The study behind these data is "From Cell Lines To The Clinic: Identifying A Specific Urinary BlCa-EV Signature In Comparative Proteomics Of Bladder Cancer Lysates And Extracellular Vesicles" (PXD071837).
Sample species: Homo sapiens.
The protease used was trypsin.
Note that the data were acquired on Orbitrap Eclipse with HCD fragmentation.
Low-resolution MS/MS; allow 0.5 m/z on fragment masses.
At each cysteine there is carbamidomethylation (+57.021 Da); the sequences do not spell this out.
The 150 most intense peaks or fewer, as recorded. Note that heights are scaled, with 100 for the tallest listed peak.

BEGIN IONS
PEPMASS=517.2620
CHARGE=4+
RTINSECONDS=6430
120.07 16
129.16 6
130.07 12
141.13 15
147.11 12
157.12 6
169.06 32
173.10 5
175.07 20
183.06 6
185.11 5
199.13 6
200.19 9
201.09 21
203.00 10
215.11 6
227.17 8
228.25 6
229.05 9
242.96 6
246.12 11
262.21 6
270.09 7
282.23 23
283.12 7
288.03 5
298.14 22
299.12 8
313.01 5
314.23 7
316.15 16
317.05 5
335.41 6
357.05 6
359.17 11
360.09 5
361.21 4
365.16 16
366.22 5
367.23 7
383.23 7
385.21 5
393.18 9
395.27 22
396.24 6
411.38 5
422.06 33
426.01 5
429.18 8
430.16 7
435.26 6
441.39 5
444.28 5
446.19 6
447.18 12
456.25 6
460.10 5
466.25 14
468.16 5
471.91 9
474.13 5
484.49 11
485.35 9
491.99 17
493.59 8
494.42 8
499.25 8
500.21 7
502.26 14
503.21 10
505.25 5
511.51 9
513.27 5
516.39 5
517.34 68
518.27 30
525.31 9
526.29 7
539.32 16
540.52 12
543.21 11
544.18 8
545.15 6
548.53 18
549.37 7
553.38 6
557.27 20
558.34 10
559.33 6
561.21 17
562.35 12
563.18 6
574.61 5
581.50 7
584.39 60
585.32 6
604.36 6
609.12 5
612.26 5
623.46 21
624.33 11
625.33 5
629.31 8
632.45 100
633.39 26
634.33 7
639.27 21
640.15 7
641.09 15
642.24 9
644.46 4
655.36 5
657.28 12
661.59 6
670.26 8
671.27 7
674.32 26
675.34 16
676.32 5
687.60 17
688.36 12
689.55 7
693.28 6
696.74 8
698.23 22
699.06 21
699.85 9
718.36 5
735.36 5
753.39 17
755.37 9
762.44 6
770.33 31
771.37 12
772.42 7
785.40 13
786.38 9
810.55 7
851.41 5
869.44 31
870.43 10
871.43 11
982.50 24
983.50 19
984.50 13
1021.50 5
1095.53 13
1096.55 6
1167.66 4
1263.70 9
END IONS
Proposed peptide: DSIMNIEPAILVMHHSMK (99%)
Molecular formula: C89H148N24O26S3 | Mass error: +1.5 ppm | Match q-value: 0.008 | Source protein: Integrator complex subunit 3 (INTS3, Q68E01) | Position in protein: 408-425
Ion assignments: 632.45: y11^2, 422.06: y11^3, 869.44: y7, 770.33: y6, 674.32: b6, 982.50: y8, 298.14: b3-H2O, 639.27: y5, 175.07: a2, 983.50: y8 iso1, 548.53: y9^2, 753.39: y13^2 or y6-NH3, 561.21: b5, 491.99: y8^2, 316.15: b3, 365.16: y3, 502.26: y4, 785.40: b7-H2O, 1095.53: y9, 771.37: y6 iso1, 130.07: y1-NH3, 447.18: b4, 657.28: b6-NH3, 147.11: y1, 543.21: b5-H2O or b10^2, 870.43: y7 iso1, 203.00: b2, 1263.70: y11, 429.18: b4-H2O, 640.15: y5 iso1, 810.55: y14^2, 1096.55: y9 iso1, 185.11: b2-H2O, 366.22: y3 iso1